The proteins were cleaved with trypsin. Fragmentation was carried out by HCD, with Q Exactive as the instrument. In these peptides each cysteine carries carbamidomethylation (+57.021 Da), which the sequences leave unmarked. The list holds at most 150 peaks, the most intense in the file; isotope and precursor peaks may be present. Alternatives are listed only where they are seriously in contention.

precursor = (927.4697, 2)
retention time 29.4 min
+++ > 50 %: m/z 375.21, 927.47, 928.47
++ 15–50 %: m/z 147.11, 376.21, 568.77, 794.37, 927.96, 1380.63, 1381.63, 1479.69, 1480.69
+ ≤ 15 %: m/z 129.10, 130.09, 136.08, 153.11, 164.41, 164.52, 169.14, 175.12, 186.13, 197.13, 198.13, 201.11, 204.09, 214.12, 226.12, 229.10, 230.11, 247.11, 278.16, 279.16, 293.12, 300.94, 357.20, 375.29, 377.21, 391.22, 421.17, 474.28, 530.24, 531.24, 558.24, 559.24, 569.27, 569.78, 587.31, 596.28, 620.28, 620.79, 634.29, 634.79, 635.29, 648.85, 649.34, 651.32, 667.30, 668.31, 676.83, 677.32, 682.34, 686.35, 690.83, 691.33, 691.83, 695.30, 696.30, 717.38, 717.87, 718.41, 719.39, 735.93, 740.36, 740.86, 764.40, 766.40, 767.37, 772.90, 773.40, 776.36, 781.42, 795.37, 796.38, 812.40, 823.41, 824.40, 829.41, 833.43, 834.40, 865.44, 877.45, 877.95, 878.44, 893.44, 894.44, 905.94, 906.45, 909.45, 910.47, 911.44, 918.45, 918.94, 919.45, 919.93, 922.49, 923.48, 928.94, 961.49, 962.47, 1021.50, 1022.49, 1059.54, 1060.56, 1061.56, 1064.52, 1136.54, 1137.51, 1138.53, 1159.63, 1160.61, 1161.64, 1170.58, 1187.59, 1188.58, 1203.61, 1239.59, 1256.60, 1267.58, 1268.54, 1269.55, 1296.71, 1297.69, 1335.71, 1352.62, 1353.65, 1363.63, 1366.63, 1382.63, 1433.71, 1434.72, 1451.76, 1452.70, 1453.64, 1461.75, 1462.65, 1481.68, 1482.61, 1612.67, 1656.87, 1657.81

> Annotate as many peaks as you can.
129.10,y1-H2O
130.09,y1-NH3
136.08,imm Y
147.11,y1
169.14,internal-VP-CO
197.13,internal-VP
201.11,internal-PM-CO
229.10,internal-PM
230.11,internal-PM isotope
278.16,y2
279.16,y2 isotope
293.12,b2
357.20,y3-H2O
375.21,y3
376.21,y3 isotope
421.17,b3
474.28,y4
530.24,a4
531.24,a4 isotope
558.24,b4
559.24,b4 isotope
568.77,b9^2
569.27,b9^2 isotope
634.29,b10^2
634.79,b10^2 isotope
635.29,b10^2 2nd isotope
648.85,y11^2
667.30,a5
668.31,a5 isotope
690.83,b11^2
691.33,b11^2 isotope
691.83,b11^2 2nd isotope
695.30,b5
696.30,b5 isotope
717.38,y12^2
717.87,y12^2 isotope
718.41,y6
740.36,b12^2
740.86,b12^2 isotope
772.90,y13-NH3^2
773.40,y13-NH3^2 isotope
776.36,b6-H2O
781.42,y13^2
794.37,b6
795.37,b6 isotope
796.38,b6 2nd isotope
833.43,y7
865.44,a7
893.44,b7
894.44,b7 isotope
918.45,prec-H2O^2
961.49,y8
1021.50,b8
1060.56,y9
1061.56,y9 isotope
1136.54,b9
1159.63,y10
1267.58,b10
1296.71,y11
1363.63,b11-NH3

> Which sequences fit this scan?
{"YEQHHVVQDMLVPMK": "99%"}

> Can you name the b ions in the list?
b2, b3, b4, b5, b6, b7, b8, b9, b10, b11 and b12.

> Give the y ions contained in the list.
y1, y2, y3, y4, y6, y7, y8, y9, y10, y11, y12 and y13.